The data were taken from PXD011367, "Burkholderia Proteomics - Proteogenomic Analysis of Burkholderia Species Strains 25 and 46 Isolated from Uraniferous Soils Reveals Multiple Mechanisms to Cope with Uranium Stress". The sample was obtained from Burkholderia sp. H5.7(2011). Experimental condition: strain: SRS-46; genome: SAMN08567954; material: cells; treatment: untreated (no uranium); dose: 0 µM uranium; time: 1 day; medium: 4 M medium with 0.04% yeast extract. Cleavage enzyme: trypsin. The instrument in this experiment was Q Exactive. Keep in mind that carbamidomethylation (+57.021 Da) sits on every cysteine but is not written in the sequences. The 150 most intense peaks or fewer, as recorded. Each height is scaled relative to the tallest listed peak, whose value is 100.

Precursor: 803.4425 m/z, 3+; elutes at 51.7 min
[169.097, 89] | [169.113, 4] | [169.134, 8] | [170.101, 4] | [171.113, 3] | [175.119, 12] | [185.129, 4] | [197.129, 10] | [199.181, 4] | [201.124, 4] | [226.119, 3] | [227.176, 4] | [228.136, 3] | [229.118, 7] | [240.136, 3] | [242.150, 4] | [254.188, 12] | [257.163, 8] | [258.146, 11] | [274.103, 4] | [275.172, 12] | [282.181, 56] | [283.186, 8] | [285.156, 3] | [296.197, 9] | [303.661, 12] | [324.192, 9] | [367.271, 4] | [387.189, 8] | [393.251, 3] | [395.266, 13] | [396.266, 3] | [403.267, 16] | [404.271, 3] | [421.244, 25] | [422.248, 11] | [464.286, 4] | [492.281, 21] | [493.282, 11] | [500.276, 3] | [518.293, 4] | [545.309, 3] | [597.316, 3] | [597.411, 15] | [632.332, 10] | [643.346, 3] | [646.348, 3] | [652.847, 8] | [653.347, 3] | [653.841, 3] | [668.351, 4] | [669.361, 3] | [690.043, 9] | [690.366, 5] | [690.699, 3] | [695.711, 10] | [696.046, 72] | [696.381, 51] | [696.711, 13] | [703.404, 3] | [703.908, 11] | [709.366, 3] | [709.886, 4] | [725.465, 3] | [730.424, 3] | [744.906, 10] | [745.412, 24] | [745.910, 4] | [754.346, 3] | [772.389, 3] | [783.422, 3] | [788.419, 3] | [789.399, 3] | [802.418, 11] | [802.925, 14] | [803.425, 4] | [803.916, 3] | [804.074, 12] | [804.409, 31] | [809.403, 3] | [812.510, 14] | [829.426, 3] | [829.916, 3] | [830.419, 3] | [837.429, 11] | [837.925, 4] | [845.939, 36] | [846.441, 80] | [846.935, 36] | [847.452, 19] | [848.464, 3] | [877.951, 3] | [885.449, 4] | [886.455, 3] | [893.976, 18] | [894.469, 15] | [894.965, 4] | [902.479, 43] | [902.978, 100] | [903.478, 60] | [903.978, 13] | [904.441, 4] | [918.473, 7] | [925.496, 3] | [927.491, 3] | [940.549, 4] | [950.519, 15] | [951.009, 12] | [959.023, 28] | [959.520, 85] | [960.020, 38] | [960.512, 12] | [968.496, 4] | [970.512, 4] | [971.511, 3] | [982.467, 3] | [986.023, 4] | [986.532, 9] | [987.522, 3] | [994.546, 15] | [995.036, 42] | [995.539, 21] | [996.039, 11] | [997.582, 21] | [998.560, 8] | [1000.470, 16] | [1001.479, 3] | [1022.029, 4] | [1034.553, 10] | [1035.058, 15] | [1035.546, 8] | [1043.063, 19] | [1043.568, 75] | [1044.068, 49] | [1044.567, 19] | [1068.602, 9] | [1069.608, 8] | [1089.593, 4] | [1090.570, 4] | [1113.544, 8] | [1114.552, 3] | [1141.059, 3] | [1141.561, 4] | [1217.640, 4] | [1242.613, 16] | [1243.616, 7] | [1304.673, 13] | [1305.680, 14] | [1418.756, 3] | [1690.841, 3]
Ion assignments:
* 197.129 = a2
* 257.163 = y2-H2O
* 258.146 = y2-NH3
* 274.103 = internal SDA
* 275.172 = y2
* 282.181 = internal PAI
* 283.186 = internal PAI 13C
* 296.197 = a3
* 324.192 = b3
* 387.189 = internal LSDA
* 393.251 = a4
* 395.266 = internal PAIL
* 396.266 = internal PAIL 13C
* 403.267 = y3
* 404.271 = y3 13C
* 421.244 = b4
* 422.248 = b4 13C
* 464.286 = a5
* 492.281 = b5
* 493.282 = b5 13C
* 500.276 = y4-H2O
* 518.293 = y4
* 632.332 = y5
* 652.847 = y11^2
* 653.347 = y11^2 13C
* 695.711 = y19^3
* 744.906 = y13^2
* 745.412 = y6
* 829.426 = y7-NH3
* 837.429 = y15-NH3^2
* 837.925 = y15-NH3^2 13C
* 845.939 = y15^2
* 893.976 = y16-NH3^2
* 902.479 = y16^2
* 950.519 = y17-NH3^2
* 959.023 = y17^2
* 986.023 = y18-NH3^2
* 986.532 = y18-NH3^2 13C
* 994.546 = y18^2
* 1034.553 = y19-NH3^2
* 1035.058 = y19-NH3^2 13C
* 1043.063 = y19^2
* 1217.640 = y10
* 1304.673 = y11
* 1305.680 = y11 13C
* 1690.841 = y15
Sequences that fit:
* (-17.03)-QLVPAILSDALSENKTLNDKQK, 0.99
PTMs: cyclisation to pyroglutamate on the N-terminus | Elemental formula: C105H178N28O36 | Precursor error: +4.1 ppm | Share of listed intensity explained: 29% | Bond coverage: 13 of 21 | Measured neutral mass: 2407.306 Da